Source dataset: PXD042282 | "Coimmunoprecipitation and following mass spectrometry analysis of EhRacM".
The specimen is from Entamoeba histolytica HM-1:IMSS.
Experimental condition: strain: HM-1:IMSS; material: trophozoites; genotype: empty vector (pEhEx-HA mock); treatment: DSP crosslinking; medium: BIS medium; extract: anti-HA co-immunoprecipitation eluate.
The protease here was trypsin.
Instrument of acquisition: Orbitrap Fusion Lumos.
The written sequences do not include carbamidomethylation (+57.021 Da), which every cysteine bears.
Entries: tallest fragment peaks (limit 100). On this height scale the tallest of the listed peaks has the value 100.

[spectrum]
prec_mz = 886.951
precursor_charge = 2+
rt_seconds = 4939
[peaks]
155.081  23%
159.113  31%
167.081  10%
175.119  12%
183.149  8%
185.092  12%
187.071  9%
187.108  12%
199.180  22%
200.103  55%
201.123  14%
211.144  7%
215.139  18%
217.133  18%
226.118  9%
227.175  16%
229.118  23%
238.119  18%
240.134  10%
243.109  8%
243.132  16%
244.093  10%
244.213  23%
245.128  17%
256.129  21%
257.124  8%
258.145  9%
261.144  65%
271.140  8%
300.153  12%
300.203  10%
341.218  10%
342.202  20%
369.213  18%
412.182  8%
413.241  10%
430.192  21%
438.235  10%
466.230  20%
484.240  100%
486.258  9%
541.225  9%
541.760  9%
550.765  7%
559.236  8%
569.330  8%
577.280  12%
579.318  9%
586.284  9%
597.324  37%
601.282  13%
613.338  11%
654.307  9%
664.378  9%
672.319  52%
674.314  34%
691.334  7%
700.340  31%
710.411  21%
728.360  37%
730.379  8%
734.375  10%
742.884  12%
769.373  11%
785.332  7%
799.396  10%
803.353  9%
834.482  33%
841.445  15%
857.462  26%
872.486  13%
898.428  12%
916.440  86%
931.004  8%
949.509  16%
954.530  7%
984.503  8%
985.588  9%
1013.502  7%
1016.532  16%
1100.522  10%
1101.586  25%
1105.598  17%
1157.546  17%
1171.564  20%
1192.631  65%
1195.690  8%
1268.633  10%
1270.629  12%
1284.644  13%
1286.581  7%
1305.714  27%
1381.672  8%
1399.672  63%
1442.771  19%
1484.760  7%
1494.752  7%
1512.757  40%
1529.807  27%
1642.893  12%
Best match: IEKDDAPFPSALDLIE
ID confidence: 99%
Modified residues: none; Elemental formula: C80H125N17O28; Monoisotopic mass: 1771.8880 Da; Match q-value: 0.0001; Protein's organism: Entamoeba histolytica; Precursor neutral mass: 1771.887 Da; Order not shown by the fragments: I1-E2, K3-D4, I15-E16
Assigned peaks:
| m/z | ion |
|---|---|
| 484.240 | internal PSALD |
| 916.440 | b8 |
| 261.144 | y2 |
| 1399.672 | b13 |
| 672.319 | b6 |
| 1512.757 | b14 |
| 597.324 | internal PSALDL |
| 700.340 | b13++ |
| 857.462 | y8 |
| 1101.586 | y10 |
| 430.192 | internal KDDA |
| 256.129 | internal PSA |
| 1171.564 | b11 |
| 342.202 | internal LDL |
| 369.213 | internal PSAL |
| 215.139 | a2 |
| 238.119 | internal PSA-H2O |
| 243.132 | b2 |
| 601.282 | b5 |
| 1284.644 | b12 |
| 898.428 | b8-H2O |
| 577.280 | b11-H2O++ |
| 300.153 | internal ALD |
| 613.338 | internal PFPSAL |
| 769.373 | b7 |
| 1100.522 | b10 |
| 413.241 | internal ALDL |
| 654.307 | b6-H2O |
| 586.284 | b11++ |
| 486.258 | b4 |
| 541.760 | b10-H2O++ |
| 1381.672 | b13-H2O |
| 1494.752 | b14-H2O |
| 1013.502 | b9 |
| 550.765 | b10++ |
| 691.334 | b13-H2O++ |
| 1484.760 | a14 |
Likely co-fragmented peptide: GAAAGEGLGNAFLSHISGVDGIYQVVR (3+, m/z 886.79): y1 175.119, b3 200.103, b4 271.140, y5 664.378, y7 834.482, y8 949.509, y10 1105.598, y11 1192.631, y12 1305.714, y13 1442.771, y14 1529.807, y15 1642.893